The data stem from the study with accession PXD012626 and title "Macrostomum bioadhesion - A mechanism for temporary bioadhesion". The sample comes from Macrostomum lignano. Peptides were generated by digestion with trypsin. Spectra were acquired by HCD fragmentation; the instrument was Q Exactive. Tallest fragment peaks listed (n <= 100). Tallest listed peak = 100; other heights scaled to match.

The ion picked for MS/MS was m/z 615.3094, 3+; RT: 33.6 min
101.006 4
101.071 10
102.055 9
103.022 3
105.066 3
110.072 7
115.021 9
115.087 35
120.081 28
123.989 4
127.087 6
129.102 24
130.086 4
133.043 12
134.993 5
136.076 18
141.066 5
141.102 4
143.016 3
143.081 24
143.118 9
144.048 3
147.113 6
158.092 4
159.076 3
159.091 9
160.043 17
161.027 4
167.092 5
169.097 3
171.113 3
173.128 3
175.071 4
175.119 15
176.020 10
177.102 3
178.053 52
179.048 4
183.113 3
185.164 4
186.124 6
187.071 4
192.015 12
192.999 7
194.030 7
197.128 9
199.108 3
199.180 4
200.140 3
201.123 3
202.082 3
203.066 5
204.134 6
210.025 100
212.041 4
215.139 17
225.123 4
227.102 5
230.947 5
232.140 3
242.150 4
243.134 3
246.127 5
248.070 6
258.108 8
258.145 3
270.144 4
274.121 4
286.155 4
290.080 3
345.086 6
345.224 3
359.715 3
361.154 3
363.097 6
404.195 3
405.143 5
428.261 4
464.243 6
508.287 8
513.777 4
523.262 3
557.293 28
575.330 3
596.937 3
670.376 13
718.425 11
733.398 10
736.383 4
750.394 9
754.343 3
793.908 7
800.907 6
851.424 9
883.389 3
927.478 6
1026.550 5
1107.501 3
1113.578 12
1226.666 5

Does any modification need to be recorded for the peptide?
Yes: carbamidomethylation on C5 and carbamidomethylation on H10.

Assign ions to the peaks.
175.119: y1 | 232.140: y2 | 523.262: y4 | 733.398: y6 | 927.478: y7 | 464.243: y7++ | 1026.550: y8 | 513.777: y8++ | 1113.578: y9 | 557.293: y9++ | 1226.666: y10 | 670.376: y11++ | 750.394: y12++ | 793.908: y13++ | 851.424: y14++ | 143.081: b2 | 258.108: b3 | 158.092: y1-NH3 | 115.087: a2 | 345.086: int. DSC(+57.02)-H2O | 361.154: int. SC(+57.02)L | 363.097: int. DSC(+57.02) | 101.071: Imm-Q | 110.072: Imm-H | 133.043: Imm-C(cam) | 136.076: Imm-Y

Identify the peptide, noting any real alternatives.
AADSC(+57.02)LISVH(+57.02)PLYQGR [highly likely, 90%]

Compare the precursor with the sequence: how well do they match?
Since the calculated m/z is 615.3088, the error works out to +0.9 ppm.